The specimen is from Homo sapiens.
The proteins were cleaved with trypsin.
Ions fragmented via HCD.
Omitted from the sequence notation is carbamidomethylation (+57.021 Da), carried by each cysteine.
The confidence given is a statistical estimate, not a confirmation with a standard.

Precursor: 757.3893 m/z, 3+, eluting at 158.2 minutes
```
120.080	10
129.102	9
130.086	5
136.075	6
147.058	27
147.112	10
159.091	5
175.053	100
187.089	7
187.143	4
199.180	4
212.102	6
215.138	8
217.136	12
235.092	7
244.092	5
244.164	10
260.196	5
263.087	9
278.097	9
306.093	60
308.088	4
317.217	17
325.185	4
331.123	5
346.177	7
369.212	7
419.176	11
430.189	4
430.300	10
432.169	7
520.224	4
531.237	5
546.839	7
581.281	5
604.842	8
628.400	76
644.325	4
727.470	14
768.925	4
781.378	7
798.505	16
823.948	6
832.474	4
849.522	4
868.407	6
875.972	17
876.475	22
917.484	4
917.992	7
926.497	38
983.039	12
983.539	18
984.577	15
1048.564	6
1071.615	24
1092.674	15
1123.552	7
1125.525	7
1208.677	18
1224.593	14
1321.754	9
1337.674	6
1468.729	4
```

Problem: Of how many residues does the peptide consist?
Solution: The peptide is 20 residues long.

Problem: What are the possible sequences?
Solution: {"(carb)-MMITSQDVLHSWAVPTLGLK": 0.99}

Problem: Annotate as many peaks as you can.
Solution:
y1-H2O	129.102
y1-NH3	130.086
a1	147.058
y1	147.112
immonium W	159.091
b1	175.053
internal-IT-CO	187.143
internal-IT	215.138
internal-QD	244.092
y2	260.196
a2	278.097
b2	306.093
y3	317.217
internal-SQD	331.123
internal-MIT	346.177
internal-AVPT	369.212
b3	419.176
internal-SQDV	430.189
y4	430.300
internal-TSQD	432.169
b4	520.224
y11 2+	604.842
y6	628.400
y7	727.470
y8	798.505
y15-NH3 2+	823.948
y16 2+	875.972
y16 2+ isotope	876.475
y17-H2O 2+	917.484
y17-NH3 2+	917.992
y17 2+	926.497
y18 2+	983.039
y18 2+ isotope	983.539
y9	984.577
y19 2+	1048.564
y10	1071.615
y11	1208.677
y12	1321.754

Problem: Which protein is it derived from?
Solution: Cytochrome c oxidase subunit 2 (MT-CO2, P00403), residues 152 to 171.

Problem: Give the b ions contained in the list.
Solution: b1, b2, b3 and b4.